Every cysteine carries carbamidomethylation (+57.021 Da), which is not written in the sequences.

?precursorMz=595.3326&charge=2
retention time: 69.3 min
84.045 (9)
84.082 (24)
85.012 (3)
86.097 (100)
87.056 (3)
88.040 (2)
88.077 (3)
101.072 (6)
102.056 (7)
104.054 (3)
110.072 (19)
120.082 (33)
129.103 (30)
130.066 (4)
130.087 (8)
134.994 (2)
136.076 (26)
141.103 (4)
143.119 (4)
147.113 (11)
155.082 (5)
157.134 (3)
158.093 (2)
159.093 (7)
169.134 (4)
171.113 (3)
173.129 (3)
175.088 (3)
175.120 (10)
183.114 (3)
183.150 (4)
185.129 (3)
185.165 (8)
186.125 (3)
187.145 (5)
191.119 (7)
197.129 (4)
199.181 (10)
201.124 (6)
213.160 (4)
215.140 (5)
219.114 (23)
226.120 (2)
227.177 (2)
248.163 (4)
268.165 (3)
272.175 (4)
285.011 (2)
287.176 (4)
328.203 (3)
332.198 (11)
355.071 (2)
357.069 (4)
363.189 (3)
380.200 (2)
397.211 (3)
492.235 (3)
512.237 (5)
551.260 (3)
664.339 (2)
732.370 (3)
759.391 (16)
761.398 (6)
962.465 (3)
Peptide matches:
1. FALVPGIEDTK [confident, 99%]
Calculated mass: 1188.6390 Da; Intensity explained: 66%; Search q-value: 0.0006; Protein match: LL-diaminopimelate aminotransferase (dapC, Q1Q3U7); Protein positions: 371-381; Taxon: Kuenenia stuttgartiensis; Order taken from the database: F1-A2, P5-I7
Peaks accounted for:
immonium E-18: 84.045
immonium K-17: 84.082
immonium L/I: 86.097
immonium D: 88.040
immonium E: 102.056
immonium F: 120.082
y1-18: 129.103
y1-17: 130.087
GI-28 internal: 143.119
y1: 147.113
PG internal: 155.082
AL-28 internal: 157.134
VP-28 internal: 169.134
GI internal: 171.113
AL internal: 185.129
LV-28 internal: 185.165
a2: 191.119
VP internal: 197.129
LV internal: 213.160
b2: 219.114
y2: 248.163
PGI internal: 268.165
b3: 332.198
y3: 363.189
y7^2+: 380.200
PGIE internal: 397.211
y4: 492.235
PGIED internal: 512.237
y7: 759.391

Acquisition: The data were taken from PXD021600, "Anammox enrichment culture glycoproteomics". The study covers Candidatus Kuenenia stuttgartensis and Candidatus Brocadia sapporoensis. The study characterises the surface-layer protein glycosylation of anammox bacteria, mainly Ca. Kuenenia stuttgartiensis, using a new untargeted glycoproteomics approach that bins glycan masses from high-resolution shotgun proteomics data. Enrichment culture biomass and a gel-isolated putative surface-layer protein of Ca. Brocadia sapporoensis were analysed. Recorded for this sample: material: enrichment culture biomass. Enzymatic digestion was performed using trypsin. Acquisition details: instrument Q Exactive, fragmentation HCD.